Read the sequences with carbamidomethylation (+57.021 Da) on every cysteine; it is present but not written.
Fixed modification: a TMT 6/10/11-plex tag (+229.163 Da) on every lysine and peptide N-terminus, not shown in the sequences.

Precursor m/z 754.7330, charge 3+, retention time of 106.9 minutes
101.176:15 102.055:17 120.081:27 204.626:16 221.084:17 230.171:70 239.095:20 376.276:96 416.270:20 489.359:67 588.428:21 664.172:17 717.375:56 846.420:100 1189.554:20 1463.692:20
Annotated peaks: 376.276: y_1 +K; 489.359: y_2 +L; 588.428: y_3 +V; 416.270: b_2 +SV; 717.375: b_4 +WD; 846.420: b_5 +E; 1189.554: b_8 +VED; 102.055: imm E; 230.171: cleaved tag
Best match: SVWDEVEDGIGEEVLK (0.90)
Modifications: only the fixed ones; Calculated mass: 2261.1833 Da; Backbone bonds with an ion: 7 of 15; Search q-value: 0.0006; Organism: Danio rerio; Neutral mass: 2261.177 Da

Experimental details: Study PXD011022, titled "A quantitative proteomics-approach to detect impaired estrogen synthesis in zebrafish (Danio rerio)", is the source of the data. The sample derives from Danio rerio. Sample details: material: liver; time: 21 days exposure. Digest: trypsin. Instrument: Q Exactive.